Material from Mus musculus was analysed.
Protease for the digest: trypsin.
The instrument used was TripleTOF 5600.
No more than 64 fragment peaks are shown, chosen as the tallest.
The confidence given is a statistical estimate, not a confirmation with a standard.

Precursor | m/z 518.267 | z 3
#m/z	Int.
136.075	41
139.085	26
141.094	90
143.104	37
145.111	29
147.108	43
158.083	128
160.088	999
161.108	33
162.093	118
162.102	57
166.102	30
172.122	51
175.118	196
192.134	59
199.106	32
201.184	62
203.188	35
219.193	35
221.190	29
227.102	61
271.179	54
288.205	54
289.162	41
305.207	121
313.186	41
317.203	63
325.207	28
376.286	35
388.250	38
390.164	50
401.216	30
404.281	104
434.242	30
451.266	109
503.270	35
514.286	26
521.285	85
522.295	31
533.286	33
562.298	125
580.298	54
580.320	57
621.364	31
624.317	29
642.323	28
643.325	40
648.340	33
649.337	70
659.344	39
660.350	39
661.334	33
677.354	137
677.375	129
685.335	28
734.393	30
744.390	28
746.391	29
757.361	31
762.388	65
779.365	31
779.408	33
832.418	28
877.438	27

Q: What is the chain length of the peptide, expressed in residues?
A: 10 residues.

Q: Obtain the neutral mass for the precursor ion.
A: 1551.779 Da, the result of (m/z minus 1.00728) times 3.

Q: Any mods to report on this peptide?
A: Yep: an iTRAQ 8-plex tag on the N-terminus.

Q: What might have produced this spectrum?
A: (+304.21)-VDENNPEYLR (prob. 0.99)

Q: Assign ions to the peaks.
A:
136.075  Imm-Y
175.118  y(1)
271.179  y(2)-NH3
288.205  y(2)
376.286  a(1)
390.164  int. PEY
404.281  b(1)
434.242  y(3)-NH3
451.266  y(3)
562.298  y(4)-H2O
580.320  y(4)
648.340  b(3)
659.344  y(5)-H2O
677.354  y(5)
734.393  a(4)
744.390  b(4)-H2O
762.388  b(4)